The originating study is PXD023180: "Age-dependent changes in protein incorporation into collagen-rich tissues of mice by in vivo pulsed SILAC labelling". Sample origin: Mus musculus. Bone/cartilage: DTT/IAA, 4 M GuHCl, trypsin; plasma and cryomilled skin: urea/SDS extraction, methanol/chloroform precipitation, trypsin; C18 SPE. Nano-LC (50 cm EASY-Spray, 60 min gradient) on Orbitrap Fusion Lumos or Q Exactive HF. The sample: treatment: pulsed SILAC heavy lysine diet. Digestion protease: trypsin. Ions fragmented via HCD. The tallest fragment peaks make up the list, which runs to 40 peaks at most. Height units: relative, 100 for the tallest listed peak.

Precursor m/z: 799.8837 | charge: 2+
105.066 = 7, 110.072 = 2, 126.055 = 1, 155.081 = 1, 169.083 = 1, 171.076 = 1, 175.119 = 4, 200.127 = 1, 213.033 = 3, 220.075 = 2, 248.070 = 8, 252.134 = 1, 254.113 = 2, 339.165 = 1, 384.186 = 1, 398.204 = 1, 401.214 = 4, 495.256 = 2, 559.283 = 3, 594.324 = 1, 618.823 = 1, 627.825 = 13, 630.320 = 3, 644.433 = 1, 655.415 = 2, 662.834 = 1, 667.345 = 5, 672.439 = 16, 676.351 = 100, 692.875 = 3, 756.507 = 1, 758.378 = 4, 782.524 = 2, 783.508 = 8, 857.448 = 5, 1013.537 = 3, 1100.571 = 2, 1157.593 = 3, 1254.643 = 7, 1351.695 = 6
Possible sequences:
1) SC(cam)PPGSGVVQAGTPER [high, 99%]
Share of listed intensity explained: 77%
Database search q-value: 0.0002
Protein: Tumor necrosis factor receptor superfamily member 11B (Tnfrsf11b, O08712)
Protein positions: 123-138
Protein's organism: Mus musculus
Precursor neutral mass: 1597.753 Da
Stretches of unproven order: S1-C2, G7-V8, G12-T13, P14-E15
Peak labels:
int. PG: 155.081
y1: 175.119
a2: 220.075
b2: 248.070
int. PPG: 252.134
int. PPGS: 339.165
y3-NH3: 384.186
int. PGSGV: 398.204
y3: 401.214
int. PPGSGV: 495.256
y5: 559.283
y13-H2O²⁺: 618.823
y13²⁺: 627.825
y6: 630.320
y14-H2O²⁺: 667.345
y14²⁺: 676.351
y7: 758.378
y8: 857.448
y10: 1013.537
y11: 1100.571
y12: 1157.593
y13: 1254.643
y14: 1351.695